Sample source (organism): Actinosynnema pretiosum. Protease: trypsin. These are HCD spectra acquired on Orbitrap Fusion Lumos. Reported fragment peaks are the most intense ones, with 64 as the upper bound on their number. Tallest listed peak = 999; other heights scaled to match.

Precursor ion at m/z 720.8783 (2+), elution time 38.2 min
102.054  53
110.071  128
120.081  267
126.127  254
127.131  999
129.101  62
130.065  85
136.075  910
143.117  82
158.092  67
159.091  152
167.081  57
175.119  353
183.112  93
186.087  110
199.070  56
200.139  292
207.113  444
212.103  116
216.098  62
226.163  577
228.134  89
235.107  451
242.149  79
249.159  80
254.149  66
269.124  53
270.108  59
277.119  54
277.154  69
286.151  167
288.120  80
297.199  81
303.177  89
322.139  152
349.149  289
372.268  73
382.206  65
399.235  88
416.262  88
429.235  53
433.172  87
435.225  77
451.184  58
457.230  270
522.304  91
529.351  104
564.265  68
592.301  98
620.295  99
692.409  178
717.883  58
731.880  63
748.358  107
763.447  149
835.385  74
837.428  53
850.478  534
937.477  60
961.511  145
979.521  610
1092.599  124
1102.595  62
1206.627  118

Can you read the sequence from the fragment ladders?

Neutral precursor mass: 1439.742 Da, from m/z 720.8783 at charge 2+.

y ions, from the C-terminus, starting at water plus a proton (19.018):
y1 175.119: +156.101 = R
y2 303.177: +128.058 = Q
y3 416.262: +113.085 = L/I
y4 529.351: +113.089 = L/I
y5 692.409: +163.058 = Y
y6 763.447: +71.038 = A
y7 850.478: +87.031 = S
y8 979.521: +129.043 = E
y9 1092.599: +113.078 = L/I
Interval from the last y ion to the full peptide (MH+): 348.15 = a stretch that the mass alone does not identify

b-ion ladder, read starting at the N-terminus, from a single proton (1.007):
b2 235.107: +234.100 = a gap that may be A + Y, or F + S, or H + P (this step gives no order)
b3 349.149: +114.042 = N

Combined: [234.100]NLESAYLLQR. These steps give only the mass of each gap. L = Leu or Ile.

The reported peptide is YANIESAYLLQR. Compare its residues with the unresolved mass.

Gap 234.100 -> YA (234.100)
Peptide mass: 1439.741 Da (calculated).

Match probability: 99%
Matched peaks:
175.119: y1 +R
303.177: y2 +Q
416.262: y3 +L
529.351: y4 +L
692.409: y5 +Y
763.447: y6 +A
850.478: y7 +S
979.521: y8 +E
1092.599: y9 +I
235.107: b2 +YA
349.149: b3 +N
158.092: y1-NH3
286.151: y2-NH3
399.235: y3-NH3
961.511: y8-H2O
207.113: a2
186.087: AN internal
200.139: NI-CO internal
228.134: NI internal
242.149: LQ internal
249.159: YL-CO internal
270.108: ESA-H2O internal
277.154: YL internal
288.120: ESA internal
322.139: SAY internal
435.225: SAYL internal
451.184: ESAY internal
102.054: imm. E
136.075: imm. Y